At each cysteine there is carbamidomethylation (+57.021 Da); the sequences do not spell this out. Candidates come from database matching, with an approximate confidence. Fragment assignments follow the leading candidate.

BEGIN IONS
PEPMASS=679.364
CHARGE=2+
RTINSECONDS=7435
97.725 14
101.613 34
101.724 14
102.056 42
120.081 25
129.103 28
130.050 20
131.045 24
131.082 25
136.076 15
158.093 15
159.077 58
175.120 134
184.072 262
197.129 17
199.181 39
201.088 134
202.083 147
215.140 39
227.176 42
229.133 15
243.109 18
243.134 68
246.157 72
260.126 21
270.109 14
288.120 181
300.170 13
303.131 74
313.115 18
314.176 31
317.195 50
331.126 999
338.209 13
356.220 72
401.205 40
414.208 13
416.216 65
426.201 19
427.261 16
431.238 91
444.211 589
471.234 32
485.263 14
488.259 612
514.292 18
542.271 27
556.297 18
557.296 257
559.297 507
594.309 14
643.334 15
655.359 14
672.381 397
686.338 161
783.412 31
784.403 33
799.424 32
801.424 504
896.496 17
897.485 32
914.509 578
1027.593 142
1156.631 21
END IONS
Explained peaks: -
Peptide: no confident match

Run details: The biological material was derived from Nematostella vectensis. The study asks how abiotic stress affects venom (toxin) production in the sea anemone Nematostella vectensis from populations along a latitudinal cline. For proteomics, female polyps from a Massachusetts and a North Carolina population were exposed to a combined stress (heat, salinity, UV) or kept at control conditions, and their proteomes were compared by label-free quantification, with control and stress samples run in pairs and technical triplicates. Sample conditions: material: whole polyps (3 females pooled); strain: North Carolina population; treatment: control (20 °C, normal conditions). Digestion: trypsin. The instrument in this experiment was Q Exactive; ions were fragmented by HCD.